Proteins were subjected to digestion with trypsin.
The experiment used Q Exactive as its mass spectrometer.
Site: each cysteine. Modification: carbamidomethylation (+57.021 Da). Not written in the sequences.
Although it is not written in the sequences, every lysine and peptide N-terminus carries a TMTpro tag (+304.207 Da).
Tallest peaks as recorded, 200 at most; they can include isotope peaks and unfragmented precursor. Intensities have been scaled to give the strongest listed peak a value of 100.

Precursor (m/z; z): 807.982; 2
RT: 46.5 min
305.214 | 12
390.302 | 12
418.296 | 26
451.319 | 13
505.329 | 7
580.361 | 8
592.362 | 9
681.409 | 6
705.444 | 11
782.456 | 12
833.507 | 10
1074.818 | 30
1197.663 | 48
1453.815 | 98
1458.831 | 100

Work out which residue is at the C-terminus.
Lysine, written K.

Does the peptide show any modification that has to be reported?
No.

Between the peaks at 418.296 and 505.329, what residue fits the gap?
The gap is 87.033, which matches serine (S), residue mass 87.032.

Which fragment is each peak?
y1+ = 451.319 | y2+ = 580.361 | y3+ = 681.409 | y4+ = 782.456 | y8+ = 1197.663 | b1+ = 418.296 | b2+ = 505.329 | b3+ = 592.362 | b4+ = 705.444 | b5+ = 833.507 | a1+ = 390.302 | whole tag = 305.214

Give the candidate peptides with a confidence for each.
ISSLQTTEK
Confidence: very strong, 99%

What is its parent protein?
Integrin alpha-V (ITGAV, P06756), residues 865 to 873.

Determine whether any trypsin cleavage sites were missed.
Missed sites: 0.

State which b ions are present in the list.
b1, b2, b3, b4 and b5.